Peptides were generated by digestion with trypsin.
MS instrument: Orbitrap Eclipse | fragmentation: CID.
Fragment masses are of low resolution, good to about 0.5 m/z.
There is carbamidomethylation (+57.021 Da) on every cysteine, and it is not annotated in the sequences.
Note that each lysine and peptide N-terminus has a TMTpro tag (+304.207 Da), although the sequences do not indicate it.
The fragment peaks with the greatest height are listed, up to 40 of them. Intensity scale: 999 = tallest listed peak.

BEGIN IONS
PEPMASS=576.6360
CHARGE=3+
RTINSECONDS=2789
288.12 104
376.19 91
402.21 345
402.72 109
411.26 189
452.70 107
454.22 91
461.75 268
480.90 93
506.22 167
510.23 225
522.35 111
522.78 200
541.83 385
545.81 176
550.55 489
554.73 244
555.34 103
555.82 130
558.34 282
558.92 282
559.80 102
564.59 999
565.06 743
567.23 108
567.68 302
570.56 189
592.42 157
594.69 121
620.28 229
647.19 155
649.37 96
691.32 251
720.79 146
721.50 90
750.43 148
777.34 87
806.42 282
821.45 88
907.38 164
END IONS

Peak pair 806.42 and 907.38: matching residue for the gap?
Observed difference: 100.96. Matching residue: threonine (T). Residue mass: 101.05.

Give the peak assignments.
y2 288.12 | b7-H2O++ 452.70 | y8++ 454.22 | b7++ 461.75 | y4 506.22 | b8-H2O++ 510.23 | b9-H2O++ 545.81 | b9++ 554.73 | parent-H2O+++ 570.56 | b3 592.42 | y5 620.28 | b4 649.37 | y6 691.32 | b12++ 720.79 | b5 750.43 | b13++ 777.34 | y7 806.42 | b6 821.45 | y8 907.38

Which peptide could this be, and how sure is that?
STVGTATDANAM[+15.9949]LR, 99%

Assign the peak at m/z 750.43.
It is b5 at m/z 750.43: the first 5 residues (STVGT), charge 1+.

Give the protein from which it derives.
UvrABC system protein A (J4032_18685, A0ABY3WKX6), residues 113 to 126 (other genes whose proteins hold it: 1).

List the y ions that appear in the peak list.
y2, y4, y5, y6, y7 and y8.